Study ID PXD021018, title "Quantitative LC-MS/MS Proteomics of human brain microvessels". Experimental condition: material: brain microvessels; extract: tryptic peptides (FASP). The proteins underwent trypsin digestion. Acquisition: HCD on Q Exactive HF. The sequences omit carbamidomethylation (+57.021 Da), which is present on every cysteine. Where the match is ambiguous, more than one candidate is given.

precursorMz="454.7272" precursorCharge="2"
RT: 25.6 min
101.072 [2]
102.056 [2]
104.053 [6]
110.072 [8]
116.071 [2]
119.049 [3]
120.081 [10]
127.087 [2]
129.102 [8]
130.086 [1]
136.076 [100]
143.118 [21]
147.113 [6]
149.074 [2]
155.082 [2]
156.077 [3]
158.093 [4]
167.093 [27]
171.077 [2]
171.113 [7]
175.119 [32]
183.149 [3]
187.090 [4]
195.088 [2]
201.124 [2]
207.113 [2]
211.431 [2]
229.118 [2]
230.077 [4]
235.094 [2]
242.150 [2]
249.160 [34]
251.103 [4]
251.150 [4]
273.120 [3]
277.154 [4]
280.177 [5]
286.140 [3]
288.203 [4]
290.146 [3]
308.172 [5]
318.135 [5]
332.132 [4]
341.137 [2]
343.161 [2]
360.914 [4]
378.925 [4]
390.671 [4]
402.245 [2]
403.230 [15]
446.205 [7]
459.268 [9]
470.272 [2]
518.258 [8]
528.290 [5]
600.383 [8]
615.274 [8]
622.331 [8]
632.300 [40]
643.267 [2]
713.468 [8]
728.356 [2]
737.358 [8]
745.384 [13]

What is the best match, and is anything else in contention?
YLNDLDR
P(correct): 99%

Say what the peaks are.
136.08 -> imm(Y), 158.09 -> y1-NH3, 175.12 -> y1, 201.12 -> DL-CO internal, 229.12 -> DL internal, 230.08 -> ND internal, 249.16 -> a2, 273.12 -> y2-NH3, 277.15 -> b2, 290.15 -> y2, 343.16 -> LND internal, 403.23 -> y3, 518.26 -> y4, 615.27 -> y5-NH3, 632.30 -> y5, 728.36 -> y6-NH3, 745.38 -> y6

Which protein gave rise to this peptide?
Guanine nucleotide-binding protein G(i) subunit alpha-3 (GNAI3, P08754), residues 155 to 161; the same sequence is also encoded elsewhere (other genes: 3).

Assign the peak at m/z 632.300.
The signal at m/z 632.300 is annotated y5: the last 5 residues (NDLDR), charge 1+.